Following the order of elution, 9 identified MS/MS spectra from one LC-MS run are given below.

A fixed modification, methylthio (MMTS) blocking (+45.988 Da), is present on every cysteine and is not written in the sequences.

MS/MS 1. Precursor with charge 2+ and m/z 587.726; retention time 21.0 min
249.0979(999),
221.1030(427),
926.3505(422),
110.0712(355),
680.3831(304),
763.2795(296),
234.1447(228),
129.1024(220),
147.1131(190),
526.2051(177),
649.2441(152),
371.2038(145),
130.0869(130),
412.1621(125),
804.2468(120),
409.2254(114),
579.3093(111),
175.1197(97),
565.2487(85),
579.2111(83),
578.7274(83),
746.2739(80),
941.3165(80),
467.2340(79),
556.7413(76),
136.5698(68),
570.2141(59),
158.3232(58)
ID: (pyro)-QHYNCEHSK (0.99)
Labelled peaks: 110.0712 immonium H; 129.1024 y1-H2O; 130.0869 y1-NH3; 147.1131 y1; 221.1030 a2; 234.1447 y2; 249.0979 b2; 371.2038 y3; 412.1621 b3; 526.2051 b4; 579.2111 parent-NH3^2+; 649.2441 y5; 763.2795 y6; 804.2468 b6; 926.3505 y7

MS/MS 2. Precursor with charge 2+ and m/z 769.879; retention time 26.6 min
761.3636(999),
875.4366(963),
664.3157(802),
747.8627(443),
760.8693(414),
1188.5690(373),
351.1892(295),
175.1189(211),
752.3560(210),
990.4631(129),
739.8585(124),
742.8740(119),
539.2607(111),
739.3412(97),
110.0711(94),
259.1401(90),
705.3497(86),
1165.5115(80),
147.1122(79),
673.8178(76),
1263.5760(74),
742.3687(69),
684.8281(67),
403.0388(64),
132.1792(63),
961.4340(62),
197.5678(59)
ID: HGRPTDGTPASWTR (0.90)
Labelled peaks: 110.0711 immonium H; 175.1189 y1; 259.1401 y2-NH3; 351.1892 b3; 539.2607 b11^2+; 664.3157 b6; 673.8178 b13-H2O^2+; 760.8693 parent-H2O^2+; 761.3636 parent-NH3^2+; 875.4366 y8; 990.4631 b10; 1188.5690 y11; 1263.5760 b12

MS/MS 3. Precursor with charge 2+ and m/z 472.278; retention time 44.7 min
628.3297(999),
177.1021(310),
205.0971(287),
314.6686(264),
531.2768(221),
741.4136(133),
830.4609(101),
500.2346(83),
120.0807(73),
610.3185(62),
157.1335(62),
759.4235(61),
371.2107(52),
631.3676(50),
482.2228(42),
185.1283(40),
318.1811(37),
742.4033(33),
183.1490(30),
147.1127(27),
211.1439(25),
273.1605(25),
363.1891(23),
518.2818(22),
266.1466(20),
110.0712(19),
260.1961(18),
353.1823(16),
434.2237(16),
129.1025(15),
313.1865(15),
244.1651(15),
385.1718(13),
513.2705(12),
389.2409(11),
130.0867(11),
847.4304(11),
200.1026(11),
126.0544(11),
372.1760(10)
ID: IAQLEEIK (0.99)
Labelled peaks: 129.1025 y1-H2O; 130.0867 y1-NH3; 147.1127 y1; 157.1335 a2; 185.1283 b2; 260.1961 y2; 313.1865 b3; 371.2107 y6-H2O^2+; 389.2409 y3; 518.2818 y4; 631.3676 y5; 741.4136 y6-H2O; 742.4033 y6-NH3; 759.4235 y6; 830.4609 y7
Probably co-isolated: GFLPPASEK (2+, m/z 473.26): 205.0971 b2; 318.1811 b3; 363.1891 y3; 434.2237 y4; 531.2768 y5; 628.3297 y6

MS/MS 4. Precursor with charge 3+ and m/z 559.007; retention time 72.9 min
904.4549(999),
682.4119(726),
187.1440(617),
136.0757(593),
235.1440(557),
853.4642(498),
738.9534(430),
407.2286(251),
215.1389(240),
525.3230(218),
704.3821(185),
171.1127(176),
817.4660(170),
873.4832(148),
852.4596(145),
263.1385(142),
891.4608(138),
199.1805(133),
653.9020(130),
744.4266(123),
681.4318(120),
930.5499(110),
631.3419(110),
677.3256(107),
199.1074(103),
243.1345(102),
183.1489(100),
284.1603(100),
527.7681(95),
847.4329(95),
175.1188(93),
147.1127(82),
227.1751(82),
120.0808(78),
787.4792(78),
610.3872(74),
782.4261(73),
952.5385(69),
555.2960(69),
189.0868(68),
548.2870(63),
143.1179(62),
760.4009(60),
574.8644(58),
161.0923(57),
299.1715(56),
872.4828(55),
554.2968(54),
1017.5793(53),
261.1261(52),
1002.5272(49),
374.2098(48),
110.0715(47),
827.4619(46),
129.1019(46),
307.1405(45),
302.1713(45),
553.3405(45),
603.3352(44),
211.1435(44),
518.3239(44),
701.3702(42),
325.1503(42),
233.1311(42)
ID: TPLGSALLRPNPVLAR (0.99)
Labelled peaks: 171.1127 a2; 175.1188 y1; 199.1074 b2; 518.3239 y9^2+; 525.3230 y15^3+; 574.8644 y10^2+; 610.3872 y11^2+; 653.9020 y12^2+; 682.4119 y13^2+; 738.9534 y14^2+; 787.4792 y15^2+

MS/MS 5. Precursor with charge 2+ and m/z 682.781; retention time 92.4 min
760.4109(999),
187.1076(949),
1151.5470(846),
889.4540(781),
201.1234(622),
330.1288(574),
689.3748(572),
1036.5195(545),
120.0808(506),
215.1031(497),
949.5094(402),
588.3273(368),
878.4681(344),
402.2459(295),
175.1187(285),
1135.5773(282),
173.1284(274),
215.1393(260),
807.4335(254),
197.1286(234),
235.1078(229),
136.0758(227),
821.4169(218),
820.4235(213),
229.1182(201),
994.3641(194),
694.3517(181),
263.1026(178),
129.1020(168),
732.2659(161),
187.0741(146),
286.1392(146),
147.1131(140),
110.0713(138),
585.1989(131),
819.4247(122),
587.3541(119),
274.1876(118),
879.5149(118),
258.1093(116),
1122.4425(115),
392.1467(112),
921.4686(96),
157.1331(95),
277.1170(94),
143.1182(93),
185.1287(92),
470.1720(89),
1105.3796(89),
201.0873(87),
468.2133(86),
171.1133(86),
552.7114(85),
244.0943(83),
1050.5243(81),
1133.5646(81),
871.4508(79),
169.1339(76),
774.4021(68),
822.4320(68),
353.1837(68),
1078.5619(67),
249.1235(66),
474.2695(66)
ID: EIQDFFDCSSK (0.90)
Labelled peaks: 120.0808 immonium F; 129.1020 y1-H2O; 147.1131 y1; 215.1393 a2; 353.1837 b3-H2O; 468.2133 b4-H2O; 470.1720 y4; 552.7114 y9-H2O^2+; 585.1989 y5; 732.2659 y6; 994.3641 y8; 1105.3796 y9-NH3
Probably co-isolated: DVDFEATWGAVR (2+, m/z 683.33): 175.1187 y1; 215.1031 b2; 274.1876 y2; 330.1288 b3; 402.2459 y4; 588.3273 y5; 689.3748 y6; 760.4109 y7; 889.4540 y8; 1036.5195 y9; 1151.5470 y10

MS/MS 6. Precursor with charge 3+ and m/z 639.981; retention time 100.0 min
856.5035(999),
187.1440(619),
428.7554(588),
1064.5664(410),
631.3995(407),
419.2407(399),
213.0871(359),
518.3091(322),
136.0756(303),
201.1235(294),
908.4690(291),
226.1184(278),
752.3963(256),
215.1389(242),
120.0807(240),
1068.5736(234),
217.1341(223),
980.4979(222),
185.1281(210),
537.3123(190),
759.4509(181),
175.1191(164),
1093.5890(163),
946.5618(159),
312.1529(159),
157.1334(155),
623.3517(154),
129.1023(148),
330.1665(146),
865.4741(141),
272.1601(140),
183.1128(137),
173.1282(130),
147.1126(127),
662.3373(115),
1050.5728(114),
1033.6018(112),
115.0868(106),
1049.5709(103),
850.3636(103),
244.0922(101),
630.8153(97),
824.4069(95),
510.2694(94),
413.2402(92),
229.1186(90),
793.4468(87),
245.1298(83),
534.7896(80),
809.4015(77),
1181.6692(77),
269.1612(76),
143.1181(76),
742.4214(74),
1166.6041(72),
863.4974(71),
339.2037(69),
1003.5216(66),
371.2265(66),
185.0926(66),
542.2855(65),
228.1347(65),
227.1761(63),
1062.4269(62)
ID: ISELSGCNPDPQIVPFR (0.99)
Labelled peaks: 120.0807 immonium F; 173.1282 a2; 175.1191 y1; 183.1128 b2-H2O; 185.0926 internal PD-CO; 201.1235 b2; 213.0871 internal PD; 217.1341 internal PF-CO; 226.1184 internal PQ; 245.1298 internal PF; 312.1529 b3-H2O; 330.1665 b3; 339.2037 internal PQI; 419.2407 y3; 428.7554 y7^2+; 518.3091 y4; 631.3995 y5; 742.4214 y6-NH3; 759.4509 y6; 856.5035 y7; 1050.5728 y9-H2O; 1062.4269 b10

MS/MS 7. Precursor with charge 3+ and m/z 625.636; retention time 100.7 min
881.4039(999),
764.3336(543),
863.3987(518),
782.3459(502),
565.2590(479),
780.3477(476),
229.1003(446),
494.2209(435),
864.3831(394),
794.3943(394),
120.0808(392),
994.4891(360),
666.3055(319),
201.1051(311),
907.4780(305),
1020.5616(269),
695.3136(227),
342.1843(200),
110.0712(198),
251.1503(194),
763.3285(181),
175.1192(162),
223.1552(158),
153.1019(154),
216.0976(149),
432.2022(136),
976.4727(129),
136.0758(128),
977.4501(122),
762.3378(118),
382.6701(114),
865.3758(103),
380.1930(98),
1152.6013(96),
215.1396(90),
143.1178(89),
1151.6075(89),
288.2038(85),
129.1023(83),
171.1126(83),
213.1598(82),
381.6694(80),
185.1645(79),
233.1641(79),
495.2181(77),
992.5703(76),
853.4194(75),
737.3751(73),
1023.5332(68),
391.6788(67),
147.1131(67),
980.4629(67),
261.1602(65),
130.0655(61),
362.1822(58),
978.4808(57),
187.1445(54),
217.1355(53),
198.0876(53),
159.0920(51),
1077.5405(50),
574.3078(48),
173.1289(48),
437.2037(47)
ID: HIEWESVLTNTAGCLR (0.99)
Labelled peaks: 110.0712 immonium H; 159.0920 immonium W; 175.1192 y1; 185.1645 internal VL-CO; 187.1445 internal LT-CO; 198.0876 internal TN-H2O; 213.1598 internal VL; 215.1396 internal LT; 216.0976 internal TN; 223.1552 a2; 251.1503 b2; 288.2038 y2; 362.1822 b3-H2O; 380.1930 b3; 381.6694 y7-H2O^2+; 382.6701 b6-H2O^2+; 391.6788 b6^2+; 432.2022 b7-H2O^2+; 437.2037 y3; 494.2209 y4; 565.2590 y5; 666.3055 y6; 695.3136 b5; 762.3378 y7-H2O; 763.3285 y7-NH3; 764.3336 b6-H2O; 780.3477 y7; 782.3459 b6; 863.3987 b7-H2O; 977.4501 y9-NH3; 1077.5405 b9-H2O
Probably co-isolated: PMILGYWNVR (2+, m/z 624.84): 229.1003 b2; 342.1843 b3; 574.3078 y4; 737.3751 y5; 794.3943 y6; 907.4780 y7; 1020.5616 y8; 1151.6075 y9

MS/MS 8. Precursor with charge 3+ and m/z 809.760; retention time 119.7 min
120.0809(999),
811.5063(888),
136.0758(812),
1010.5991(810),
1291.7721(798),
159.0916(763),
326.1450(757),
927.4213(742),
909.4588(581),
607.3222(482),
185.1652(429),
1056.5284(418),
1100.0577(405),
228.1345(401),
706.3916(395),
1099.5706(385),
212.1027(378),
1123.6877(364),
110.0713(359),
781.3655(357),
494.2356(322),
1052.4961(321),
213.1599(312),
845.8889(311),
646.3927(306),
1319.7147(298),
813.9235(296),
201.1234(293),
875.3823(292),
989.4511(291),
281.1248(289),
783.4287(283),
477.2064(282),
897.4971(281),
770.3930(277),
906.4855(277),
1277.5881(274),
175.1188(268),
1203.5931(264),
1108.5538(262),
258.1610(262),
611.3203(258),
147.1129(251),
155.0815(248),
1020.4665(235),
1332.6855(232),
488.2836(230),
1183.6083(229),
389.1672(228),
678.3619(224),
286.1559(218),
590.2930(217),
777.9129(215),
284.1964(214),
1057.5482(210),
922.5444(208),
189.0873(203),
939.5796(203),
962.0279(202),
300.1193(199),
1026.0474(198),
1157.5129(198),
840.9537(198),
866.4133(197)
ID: IVAFGQWAGVAGM(ox)INILHGMGLR (0.90)
Labelled peaks: 110.0713 immonium H; 120.0809 immonium F; 159.0916 immonium W; 175.1188 y1; 185.1652 a2; 213.1599 b2; 228.1345 internal AGV; 284.1964 b3; 488.2836 b5; 777.9129 y15^2+; 783.4287 y7

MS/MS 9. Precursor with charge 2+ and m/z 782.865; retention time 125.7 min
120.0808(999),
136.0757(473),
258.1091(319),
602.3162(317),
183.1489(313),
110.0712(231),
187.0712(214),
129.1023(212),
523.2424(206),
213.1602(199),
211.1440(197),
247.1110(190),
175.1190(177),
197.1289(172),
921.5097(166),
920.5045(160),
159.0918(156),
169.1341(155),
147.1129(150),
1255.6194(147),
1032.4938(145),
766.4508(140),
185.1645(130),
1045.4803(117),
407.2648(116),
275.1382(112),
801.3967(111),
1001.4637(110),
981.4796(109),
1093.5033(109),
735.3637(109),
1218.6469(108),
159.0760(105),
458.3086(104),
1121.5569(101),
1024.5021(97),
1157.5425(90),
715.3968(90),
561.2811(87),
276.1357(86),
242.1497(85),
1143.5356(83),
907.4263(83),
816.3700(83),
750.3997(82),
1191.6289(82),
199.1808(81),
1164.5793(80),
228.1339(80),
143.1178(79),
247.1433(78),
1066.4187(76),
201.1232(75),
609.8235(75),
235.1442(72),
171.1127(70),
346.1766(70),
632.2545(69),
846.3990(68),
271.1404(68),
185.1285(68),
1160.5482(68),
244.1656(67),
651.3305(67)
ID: DAAFQSVLTHVCLD (0.90)
Labelled peaks: 110.0712 immonium H; 120.0808 immonium F; 159.0760 a2; 187.0712 b2; 258.1091 b3; 632.2545 y5; 846.3990 y7; 1032.4938 y9; 1143.5356 y10-NH3; 1160.5482 y10

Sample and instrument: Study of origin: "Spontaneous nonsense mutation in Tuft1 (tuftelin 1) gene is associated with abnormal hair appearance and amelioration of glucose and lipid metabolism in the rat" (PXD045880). The sample under study is from Rattus norvegicus. The sample: strain: BXH6 recombinant inbred; material: liver; genotype: wild type. Protein cleavage by trypsin. Note that the data were acquired on Orbitrap Exploris 480 with HCD fragmentation.